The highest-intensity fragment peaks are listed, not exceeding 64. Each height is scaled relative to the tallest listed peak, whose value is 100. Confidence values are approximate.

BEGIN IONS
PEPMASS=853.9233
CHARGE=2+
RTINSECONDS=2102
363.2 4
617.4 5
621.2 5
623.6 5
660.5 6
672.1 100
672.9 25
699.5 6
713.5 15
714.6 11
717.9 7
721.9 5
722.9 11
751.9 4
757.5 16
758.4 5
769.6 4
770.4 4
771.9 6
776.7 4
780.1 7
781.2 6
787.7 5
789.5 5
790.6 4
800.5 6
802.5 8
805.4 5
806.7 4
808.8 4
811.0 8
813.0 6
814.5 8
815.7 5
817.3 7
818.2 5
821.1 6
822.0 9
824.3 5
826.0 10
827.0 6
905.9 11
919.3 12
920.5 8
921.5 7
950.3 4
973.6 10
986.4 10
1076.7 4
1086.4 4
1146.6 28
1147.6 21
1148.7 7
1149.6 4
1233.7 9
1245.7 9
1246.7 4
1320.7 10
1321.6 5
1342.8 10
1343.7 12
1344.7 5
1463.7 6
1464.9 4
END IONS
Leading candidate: SGELSSPEYPRPYPK, 99%
PTMs: none | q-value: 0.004 | Precursor neutral mass: 1705.832 Da
Fragment matches: 1146.6 y9, 1147.6 y9 13C, 757.5 y6, 1320.7 y11, 1233.7 y10, 920.5 y7, 1463.7 b13, 660.5 y5, 1321.6 y11 13C, 617.4 y10(2+), 758.4 y6 13C, 1464.9 b13 13C

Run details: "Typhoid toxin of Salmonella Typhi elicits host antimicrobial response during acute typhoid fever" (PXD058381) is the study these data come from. The sample was prepared from Homo sapiens. Recorded for this sample: material: blood plasma, immunodepleted of 14 abundant proteins. Cleavage enzyme: trypsin. Run on LTQ Orbitrap Elite, fragmented with CID. Fragment masses are of low resolution, good to about 0.5 m/z.